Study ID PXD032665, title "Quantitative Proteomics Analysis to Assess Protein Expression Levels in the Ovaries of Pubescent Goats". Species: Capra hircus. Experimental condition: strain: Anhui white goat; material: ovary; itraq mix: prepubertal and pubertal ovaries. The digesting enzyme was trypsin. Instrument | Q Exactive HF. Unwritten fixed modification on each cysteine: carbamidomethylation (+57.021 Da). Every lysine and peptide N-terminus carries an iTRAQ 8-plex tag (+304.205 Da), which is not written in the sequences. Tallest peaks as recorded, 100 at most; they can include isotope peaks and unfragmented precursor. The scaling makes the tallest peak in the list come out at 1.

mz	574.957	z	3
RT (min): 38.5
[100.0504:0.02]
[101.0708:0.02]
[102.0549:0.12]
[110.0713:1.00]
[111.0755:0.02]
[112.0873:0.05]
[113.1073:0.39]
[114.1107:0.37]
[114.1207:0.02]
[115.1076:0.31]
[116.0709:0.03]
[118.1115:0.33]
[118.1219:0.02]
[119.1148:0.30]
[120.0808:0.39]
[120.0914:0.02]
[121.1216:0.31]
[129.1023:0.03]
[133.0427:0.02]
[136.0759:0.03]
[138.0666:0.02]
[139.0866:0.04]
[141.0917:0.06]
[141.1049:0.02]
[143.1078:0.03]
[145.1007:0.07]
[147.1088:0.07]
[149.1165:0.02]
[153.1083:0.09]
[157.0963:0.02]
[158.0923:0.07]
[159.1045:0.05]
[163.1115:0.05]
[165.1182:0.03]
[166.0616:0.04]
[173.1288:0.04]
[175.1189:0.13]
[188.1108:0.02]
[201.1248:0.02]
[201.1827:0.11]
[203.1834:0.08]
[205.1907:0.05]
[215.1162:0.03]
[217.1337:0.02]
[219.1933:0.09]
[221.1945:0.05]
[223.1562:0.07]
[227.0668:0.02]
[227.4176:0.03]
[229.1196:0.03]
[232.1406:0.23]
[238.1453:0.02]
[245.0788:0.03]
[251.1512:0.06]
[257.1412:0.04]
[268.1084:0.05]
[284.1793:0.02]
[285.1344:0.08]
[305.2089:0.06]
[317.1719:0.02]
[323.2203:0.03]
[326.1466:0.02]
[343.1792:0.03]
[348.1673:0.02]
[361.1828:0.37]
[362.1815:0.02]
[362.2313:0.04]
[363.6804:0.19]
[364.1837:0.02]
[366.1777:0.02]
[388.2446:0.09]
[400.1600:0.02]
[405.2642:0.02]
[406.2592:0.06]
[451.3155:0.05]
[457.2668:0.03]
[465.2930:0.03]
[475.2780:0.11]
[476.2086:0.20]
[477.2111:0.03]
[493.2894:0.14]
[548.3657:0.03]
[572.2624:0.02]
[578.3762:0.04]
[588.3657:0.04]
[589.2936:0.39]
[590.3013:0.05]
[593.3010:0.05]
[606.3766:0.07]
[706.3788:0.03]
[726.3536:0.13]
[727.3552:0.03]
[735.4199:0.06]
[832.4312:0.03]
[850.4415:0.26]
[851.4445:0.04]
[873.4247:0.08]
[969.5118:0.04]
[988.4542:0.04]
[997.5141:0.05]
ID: TSLEDFHLDEGR
Probability correct: 99%
Mods: only the fixed ones | Molecular formula: C67[13C]7H115N20[15N]O26 | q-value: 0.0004 | Residues the ladder does not order: none
Assignments: immonium E = 102.0549; immonium H = 110.0713; immonium H isotope = 111.0755; immonium R-NH3 = 112.0873; tag reporter = 113.1073; tag reporter = 114.1107; tag reporter = 114.1207; tag reporter = 115.1076; tag reporter = 118.1115; tag reporter = 118.1219; tag reporter = 119.1148; tag reporter = 121.1216; y1-NH3 = 158.0923; int(SL-CO) = 173.1288; y1 = 175.1189; int(SL) = 201.1248; y2-NH3 = 215.1162; int(HL-CO) = 223.1562; int(ED-H2O) = 227.0668; int(LD) = 229.1196; y2 = 232.1406; int(ED) = 245.0788; int(HL) = 251.1512; int(FH-CO) = 257.1412; int(FH) = 285.1344; y3 = 361.1828; y6++ = 363.6804; y6++ isotope = 364.1837; int(HLD) = 366.1777; int(DFH) = 400.1600; b1 = 406.2592; a2 = 465.2930; b2-H2O = 475.2780; y4 = 476.2086; y4 isotope = 477.2111; b2 = 493.2894; y5-NH3 = 572.2624; a3 = 578.3762; b3-H2O = 588.3657; y5 = 589.2936; y5 isotope = 590.3013; b3 = 606.3766; y6 = 726.3536; y6 isotope = 727.3552; b4 = 735.4199; b5-H2O = 832.4312; b5 = 850.4415; b5 isotope = 851.4445; y7 = 873.4247; y8 = 988.4542; b6 = 997.5141